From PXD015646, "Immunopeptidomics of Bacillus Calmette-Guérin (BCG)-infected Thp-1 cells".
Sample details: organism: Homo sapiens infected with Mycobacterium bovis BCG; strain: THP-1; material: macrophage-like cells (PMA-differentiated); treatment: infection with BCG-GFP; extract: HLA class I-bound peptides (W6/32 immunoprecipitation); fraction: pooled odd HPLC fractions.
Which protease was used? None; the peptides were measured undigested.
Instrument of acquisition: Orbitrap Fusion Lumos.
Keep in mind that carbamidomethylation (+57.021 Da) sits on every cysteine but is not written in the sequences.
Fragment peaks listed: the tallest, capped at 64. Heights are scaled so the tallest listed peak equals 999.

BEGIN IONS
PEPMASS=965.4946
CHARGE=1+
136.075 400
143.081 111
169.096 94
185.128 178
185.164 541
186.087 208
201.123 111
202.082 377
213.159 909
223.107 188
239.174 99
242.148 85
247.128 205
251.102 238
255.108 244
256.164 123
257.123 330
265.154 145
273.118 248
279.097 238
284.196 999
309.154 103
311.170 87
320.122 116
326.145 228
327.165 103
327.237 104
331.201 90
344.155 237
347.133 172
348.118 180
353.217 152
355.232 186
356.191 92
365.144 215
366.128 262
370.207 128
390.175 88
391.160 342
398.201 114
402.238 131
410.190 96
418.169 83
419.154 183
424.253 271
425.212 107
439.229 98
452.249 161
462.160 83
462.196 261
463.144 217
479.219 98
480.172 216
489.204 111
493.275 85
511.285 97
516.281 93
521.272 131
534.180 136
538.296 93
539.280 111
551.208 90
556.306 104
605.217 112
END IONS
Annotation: y2 at 247.13, y3 at 410.19, b2 at 213.16, b3 at 284.20, b4 at 355.23, b6 at 556.31, b5-NH3 at 452.25, b6-H2O at 538.30, b6-NH3 at 539.28, a2 at 185.16, a4 at 327.24, int. ANS-H2O at 255.11, int. LAA at 256.16, int. AAN at 257.12, int. ANS at 273.12, int. AANS at 344.16, int. NSY-H2O at 347.13, int. SYD-H2O at 348.12, int. NSY at 365.14, int. SYD at 366.13, int. LAAN at 370.21, int. NSYD at 480.17, Imm-Y at 136.08
Sequence: VLAANSYDL 99%
Modified residues: none
Share of listed intensity explained: 51%
Cleavages seen: 5 of 8
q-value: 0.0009
Source protein: Peptidyl-prolyl cis-trans isomerase FKBP8 (FKBP8, Q14318)
Protein positions: 238-246
Observed mass: 964.487 Da